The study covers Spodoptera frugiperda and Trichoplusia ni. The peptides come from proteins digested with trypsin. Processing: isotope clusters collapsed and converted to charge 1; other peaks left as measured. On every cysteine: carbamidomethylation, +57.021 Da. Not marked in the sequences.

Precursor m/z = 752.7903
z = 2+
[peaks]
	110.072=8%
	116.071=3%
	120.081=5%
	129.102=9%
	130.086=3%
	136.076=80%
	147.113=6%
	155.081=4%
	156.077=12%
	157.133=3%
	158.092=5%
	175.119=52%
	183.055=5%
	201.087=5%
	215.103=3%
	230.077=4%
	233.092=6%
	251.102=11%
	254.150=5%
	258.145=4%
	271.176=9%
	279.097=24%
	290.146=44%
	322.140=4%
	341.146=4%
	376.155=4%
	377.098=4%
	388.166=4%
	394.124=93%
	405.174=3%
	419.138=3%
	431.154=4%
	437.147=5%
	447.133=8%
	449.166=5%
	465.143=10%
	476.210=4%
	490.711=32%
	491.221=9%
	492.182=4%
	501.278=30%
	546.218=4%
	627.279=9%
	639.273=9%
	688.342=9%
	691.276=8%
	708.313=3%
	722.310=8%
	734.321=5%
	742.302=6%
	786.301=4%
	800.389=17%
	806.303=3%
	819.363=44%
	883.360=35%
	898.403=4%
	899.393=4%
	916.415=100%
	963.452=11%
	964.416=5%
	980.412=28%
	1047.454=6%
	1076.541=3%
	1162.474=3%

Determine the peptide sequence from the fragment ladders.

The neutral mass calculated from the precursor m/z 752.7903 and charge 2+ is 1503.566 Da.

Here is the y series, read from the C-terminus and starting from water plus a proton (19.018):
y1 175.119: +156.101 = R
y2 290.146: +115.027 = D
y3 405.174: +115.028 = D
y4 476.210: +71.036 = A
y5 639.273: +163.063 = Y
y6 786.301: +147.028 = M(+15.99)
y7 883.360: +97.059 = P
y8 980.412: +97.052 = P
Gap from the last y ion to MH+: 524.16 = a gap that this step does not resolve

b-ion series, N-terminus onward, starting at 1.007 (a proton):
b2 279.097: +278.090 = possibly D + Y, or F + M, or M + M(+15.99)
b3 394.124: +115.027 = D

Between the cleavages of b 394.124 and y 980.412, by the precursor mass: 131.04 = M

Result: {278.090}DMPPM(+15.99)YADDR, incomplete where a mass is shown.

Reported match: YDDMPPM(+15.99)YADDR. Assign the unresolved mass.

YD weighs 278.090, for the gap of 278.090.
Total: 1503.565 Da calculated, 1503.566 Da from the precursor.

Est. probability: 99%
Interpreted peaks:
916.415: y8-64
394.124: b3
136.076: imm Y
175.119: y1
290.146: y2
819.363: y7-64
883.360: y7
490.711: y8^2
980.412: y8
279.097: b2
251.102: a2
639.273: y5
691.276: internal PPM(+15.99)YAD
722.310: y6-64
1047.454: y9-64
158.092: y1-17
476.210: y4
786.301: y6
405.174: y3